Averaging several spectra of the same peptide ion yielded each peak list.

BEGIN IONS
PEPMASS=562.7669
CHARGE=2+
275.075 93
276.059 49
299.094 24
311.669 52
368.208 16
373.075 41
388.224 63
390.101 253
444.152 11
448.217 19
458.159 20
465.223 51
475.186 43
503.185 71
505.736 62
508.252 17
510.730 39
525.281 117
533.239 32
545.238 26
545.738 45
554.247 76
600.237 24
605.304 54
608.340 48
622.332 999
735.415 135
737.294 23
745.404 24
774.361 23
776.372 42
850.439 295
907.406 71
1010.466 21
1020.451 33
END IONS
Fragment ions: 275.08 is b2; 276.06 is internal C(cam)D; 311.67 is y5++; 368.21 is y6++; 373.08 is b3-NH3; 388.22 is y3; 390.10 is b3; 448.22 is internal PHVN; 475.19 is a4; 503.19 is b4; 505.74 is y8++; 508.25 is y4-NH3; 525.28 is y4; 554.25 is parent-NH3++; 600.24 is b5; 605.30 is y5-NH3; 622.33 is y5; 735.42 is y6; 737.29 is b6; 850.44 is y7; 1010.47 is y8
Best hit: NC(cam)DIPHVNR
Probability: 99%
Modified residues: carbamidomethylation on C2
Calculated monoisotopic mass: 1123.5193 Da
Matched intensity: 84%
Protein's organism: Zea mays

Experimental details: The material is from Zea mays. Ion dissociation was performed by CID.